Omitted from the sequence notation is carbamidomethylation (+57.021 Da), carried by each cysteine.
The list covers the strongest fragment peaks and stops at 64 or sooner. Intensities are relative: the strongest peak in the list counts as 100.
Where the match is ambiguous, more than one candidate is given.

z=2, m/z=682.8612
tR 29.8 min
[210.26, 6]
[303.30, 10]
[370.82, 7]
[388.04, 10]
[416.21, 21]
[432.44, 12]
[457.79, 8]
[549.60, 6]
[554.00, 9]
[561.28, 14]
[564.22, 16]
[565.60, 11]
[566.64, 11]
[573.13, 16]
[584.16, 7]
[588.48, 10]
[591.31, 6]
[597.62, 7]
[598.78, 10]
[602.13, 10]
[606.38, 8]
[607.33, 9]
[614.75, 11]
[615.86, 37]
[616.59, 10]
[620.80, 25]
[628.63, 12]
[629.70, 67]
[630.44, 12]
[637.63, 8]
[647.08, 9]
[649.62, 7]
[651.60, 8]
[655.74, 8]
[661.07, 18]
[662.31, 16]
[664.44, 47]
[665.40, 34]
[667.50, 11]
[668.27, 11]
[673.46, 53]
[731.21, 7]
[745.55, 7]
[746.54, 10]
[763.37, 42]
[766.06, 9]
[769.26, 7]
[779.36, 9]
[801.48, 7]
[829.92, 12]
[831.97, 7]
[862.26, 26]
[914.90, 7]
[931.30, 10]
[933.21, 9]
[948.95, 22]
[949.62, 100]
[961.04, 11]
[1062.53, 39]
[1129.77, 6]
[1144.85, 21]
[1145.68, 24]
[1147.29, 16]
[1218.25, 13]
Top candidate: GNMISVTTETLAK [0.99]
Modified residues: none
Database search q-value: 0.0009
Observed mass: 1363.708 Da
Order not shown by the fragments: G1-N2, T10-K13
Peaks accounted for: y9 949.62, precursor-H2O++ 673.46, y7 763.37, y10 1062.53, y8 862.26, b4 416.21, y5 561.28, b3 303.30, b6 602.13, a4 388.04, b9 933.21, y7-H2O 745.55, b6-H2O 584.16, y11++ 597.62

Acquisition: The material is from Lactiplantibacillus plantarum WCFS1. The sample: strain: WCFS1; material: culture supernatant proteins; medium: chemically defined medium; extract: TCA precipitation, SDS-PAGE gel slices; genotype: lgt deletion mutant; fraction: gel slice 5. The protease used was trypsin. Instrument: LTQ Orbitrap (fragmentation by CID). Fragment tolerance: 0.5 m/z.